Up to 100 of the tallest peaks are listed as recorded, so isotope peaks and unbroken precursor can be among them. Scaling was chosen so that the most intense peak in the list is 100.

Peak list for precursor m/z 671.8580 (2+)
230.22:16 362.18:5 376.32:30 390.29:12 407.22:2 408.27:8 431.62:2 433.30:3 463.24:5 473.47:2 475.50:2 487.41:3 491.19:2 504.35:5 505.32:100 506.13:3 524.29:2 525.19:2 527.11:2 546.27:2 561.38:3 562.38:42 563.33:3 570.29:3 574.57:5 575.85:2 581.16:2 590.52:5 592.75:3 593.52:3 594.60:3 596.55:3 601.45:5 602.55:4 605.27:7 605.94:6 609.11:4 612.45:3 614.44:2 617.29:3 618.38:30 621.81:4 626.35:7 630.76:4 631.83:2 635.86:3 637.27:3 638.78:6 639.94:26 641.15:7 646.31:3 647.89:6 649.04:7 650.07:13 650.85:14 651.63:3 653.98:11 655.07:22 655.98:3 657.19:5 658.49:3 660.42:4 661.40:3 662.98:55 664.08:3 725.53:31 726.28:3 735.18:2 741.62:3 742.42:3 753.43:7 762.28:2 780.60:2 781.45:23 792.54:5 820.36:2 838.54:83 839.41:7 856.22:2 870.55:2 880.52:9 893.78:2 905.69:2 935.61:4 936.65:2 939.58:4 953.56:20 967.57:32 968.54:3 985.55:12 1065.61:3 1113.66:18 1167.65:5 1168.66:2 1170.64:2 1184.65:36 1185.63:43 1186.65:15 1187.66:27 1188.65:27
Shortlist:
- [+229.1629]-C[+57.0215]DLYGEK[+229.1629]: 0.99
Modified residues: a TMT 6/10/11-plex tag on the N-terminus, carbamidomethylation on C1 and a TMT 6/10/11-plex tag on K7; Formula: C53[13C]8H97N11[15N]2O18S; Precursor mass error: +0.8 ppm; Share of listed intensity explained: 48%; Backbone bonds with an ion: 5 of 6; Protein: FYVE, RhoGEF and PH domain-containing protein 6 (FGD6, Q6ZV73); Neutral mass: 1341.701 Da; Order not fixed by the main ion series: G5-E6
Fragment assignments: 362.18 is a1, 376.32 is y1, 390.29 is b1, 505.32 is b2 or y2, 562.38 is y3, 563.33 is y3 13C, 618.38 is b3, 662.98 is prec-H2O(2+), 725.53 is y4, 753.43 is a4, 781.45 is b4, 838.54 is y5, 839.41 is y5 13C, 935.61 is y6-H2O, 953.56 is y6, 967.57 is b6, 968.54 is b6 13C

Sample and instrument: The sample was obtained from Homo sapiens. Sample conditions: run type: fraction series; strain: Jurkat; material: cells; health: T-cell acute lymphoblastic leukemia cell line; time: 4 hours; tmt channels: vehicle (DMSO) x3, ALV1 1 µM, ALV2 1 µM; fraction: 17. The peptides result from digestion with trypsin. The measurements used Orbitrap Fusion Lumos as the mass spectrometer and CID for fragmentation. Fragment masses are of low resolution, good to about 0.5 m/z.